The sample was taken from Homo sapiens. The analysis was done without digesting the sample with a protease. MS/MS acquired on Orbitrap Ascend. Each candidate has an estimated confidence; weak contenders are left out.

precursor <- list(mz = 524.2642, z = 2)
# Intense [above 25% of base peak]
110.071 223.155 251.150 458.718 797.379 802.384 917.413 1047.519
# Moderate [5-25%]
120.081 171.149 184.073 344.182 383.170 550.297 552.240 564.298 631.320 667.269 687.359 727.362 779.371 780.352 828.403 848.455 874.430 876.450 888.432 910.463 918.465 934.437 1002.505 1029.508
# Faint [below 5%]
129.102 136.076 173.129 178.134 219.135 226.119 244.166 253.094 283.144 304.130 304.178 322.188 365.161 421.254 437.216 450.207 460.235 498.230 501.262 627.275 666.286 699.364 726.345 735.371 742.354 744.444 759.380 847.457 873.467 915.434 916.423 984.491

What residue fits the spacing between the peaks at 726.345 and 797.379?
A gap of 71.034 fits alanine (A), residue mass 71.037.

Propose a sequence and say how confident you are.
1) HLAVEHDNI, almost certain, 99%

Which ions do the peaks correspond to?
498.230 → y4
627.275 → y5
726.345 → y6
797.379 → y7
910.463 → y8
251.150 → b2
322.188 → b3
421.254 → b4
550.297 → b5
687.359 → b6
344.182 → b6²⁺
802.384 → b7
916.423 → b8
458.718 → b8²⁺
779.371 → y7-H2O
780.352 → y7-NH3
304.178 → b3-H2O
450.207 → b8-NH3²⁺
223.155 → a2
888.432 → a8
1047.519 → precursor
437.216 → internal AVEH
110.071 → imm. H

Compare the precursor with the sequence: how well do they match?
Using the theoretical m/z of 524.2645, one obtains an error of -0.6 ppm.